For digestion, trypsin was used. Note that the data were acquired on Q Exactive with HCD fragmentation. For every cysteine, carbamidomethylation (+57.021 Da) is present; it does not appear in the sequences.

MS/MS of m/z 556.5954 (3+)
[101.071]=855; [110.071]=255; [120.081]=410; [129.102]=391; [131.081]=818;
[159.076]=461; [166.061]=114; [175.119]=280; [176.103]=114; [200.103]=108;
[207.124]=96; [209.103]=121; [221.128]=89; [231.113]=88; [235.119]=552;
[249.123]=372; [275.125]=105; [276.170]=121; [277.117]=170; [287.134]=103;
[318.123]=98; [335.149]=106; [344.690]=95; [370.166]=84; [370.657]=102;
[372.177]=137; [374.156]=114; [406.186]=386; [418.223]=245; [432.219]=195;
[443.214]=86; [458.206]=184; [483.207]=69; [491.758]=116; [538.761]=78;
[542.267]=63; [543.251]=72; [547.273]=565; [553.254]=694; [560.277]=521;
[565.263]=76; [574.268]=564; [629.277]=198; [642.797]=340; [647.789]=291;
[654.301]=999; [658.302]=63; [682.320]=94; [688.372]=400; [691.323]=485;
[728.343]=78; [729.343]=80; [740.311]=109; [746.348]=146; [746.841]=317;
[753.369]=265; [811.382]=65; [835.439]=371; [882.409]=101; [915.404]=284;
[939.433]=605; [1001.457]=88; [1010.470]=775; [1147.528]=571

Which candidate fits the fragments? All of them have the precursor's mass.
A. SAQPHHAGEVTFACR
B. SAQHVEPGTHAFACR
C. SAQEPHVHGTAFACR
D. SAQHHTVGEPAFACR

A, that is, SAQPHHAGEVTFACR. Matches (b and y ions) = 19 for A, 7 for B, 7 for C and 7 for D.

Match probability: 0.99
Interpreted peaks: y1 +R 175.119 | y2 +C 335.149 | y3 +A 406.186 | y4 +F 553.254 | y5 +T 654.301 | y6 +V 753.369 | y7 +E 882.409 | y8 +G 939.433 | y9 +A 1010.470 | y10 +H 1147.528 | y10++ 574.268 | y11++ +H 642.797 | y12++ +P 691.323 | b2 +SA 159.076 | b3 +Q 287.134 | b6 +PHH 658.302 | b7 +A 729.343 | b9 +GE 915.404 | b9++ 458.206 | y2-NH3 318.123 | y10-H2O++ 565.263 | y12-H2O++ 682.320 | y13-H2O++ 746.348 | y13-NH3++ 746.841 | a2 131.081 | AQ internal 200.103 | PH-CO internal 207.124 | HA internal 209.103 | TF-CO internal 221.128 | TF-H2O internal 231.113 | PH internal 235.119 | TF internal 249.123 | HH internal 275.125 | PHH internal 372.177 | PHHA internal 443.214 | PHHAGE internal 629.277 | imm(Q) 101.071 | imm(H) 110.071 | imm(F) 120.081